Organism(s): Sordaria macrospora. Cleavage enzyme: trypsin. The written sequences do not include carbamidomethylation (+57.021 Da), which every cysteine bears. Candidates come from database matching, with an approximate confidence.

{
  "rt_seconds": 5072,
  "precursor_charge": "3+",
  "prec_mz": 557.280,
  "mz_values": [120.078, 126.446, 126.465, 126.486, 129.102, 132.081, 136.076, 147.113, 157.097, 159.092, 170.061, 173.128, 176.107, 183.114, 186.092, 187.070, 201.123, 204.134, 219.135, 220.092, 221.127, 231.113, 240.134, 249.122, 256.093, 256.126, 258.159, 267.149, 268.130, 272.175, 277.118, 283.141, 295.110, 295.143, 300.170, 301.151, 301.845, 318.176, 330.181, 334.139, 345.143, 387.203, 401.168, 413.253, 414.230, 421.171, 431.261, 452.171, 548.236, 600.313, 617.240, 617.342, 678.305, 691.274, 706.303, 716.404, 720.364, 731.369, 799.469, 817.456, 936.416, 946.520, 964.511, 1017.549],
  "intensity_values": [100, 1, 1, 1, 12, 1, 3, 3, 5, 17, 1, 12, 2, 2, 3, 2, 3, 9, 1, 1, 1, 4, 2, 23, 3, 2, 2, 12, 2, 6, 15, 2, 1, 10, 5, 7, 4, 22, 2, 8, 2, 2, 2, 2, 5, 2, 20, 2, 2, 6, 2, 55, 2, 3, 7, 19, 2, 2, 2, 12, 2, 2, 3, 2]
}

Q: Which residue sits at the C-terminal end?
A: K, that is, lysine.

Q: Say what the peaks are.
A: 147.113 [y1 +K]; 204.134 [y2 +G]; 318.176 [y3 +N]; 431.261 [y4 +L]; 617.342 [y5 +W]; 716.404 [y6 +V]; 817.456 [y7 +T]; 277.118 [b2 +FE]; 334.139 [b3 +G]; 548.236 [b5 +VD]; 706.303 [b7 +SA]; 129.102 [y1-H2O]; 301.151 [y3-NH3]; 413.253 [y4-H2O]; 414.230 [y4-NH3]; 600.313 [y5-NH3]; 946.520 [y8-H2O]; 1017.549 [y9-H2O]; 936.416 [b9-H2O]; 249.122 [a2]; 678.305 [a7]; 157.097 [internal GV]; 173.128 [internal TV-CO]; 183.114 [internal TV-H2O]; 187.070 [internal EG]; 201.123 [internal TV]; 272.175 [internal WL-CO]; 300.170 [internal WL]; 387.203 [internal TVW]; 401.168 [internal EGVD]; 421.171 [internal DSAF]; 120.078 [imm. F]; 159.092 [imm. W]

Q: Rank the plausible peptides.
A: FEGVDSAFTVWLNGK, 99%

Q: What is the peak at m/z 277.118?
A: m/z 277.118 is b2: the first 2 residues (FE), charge 1+.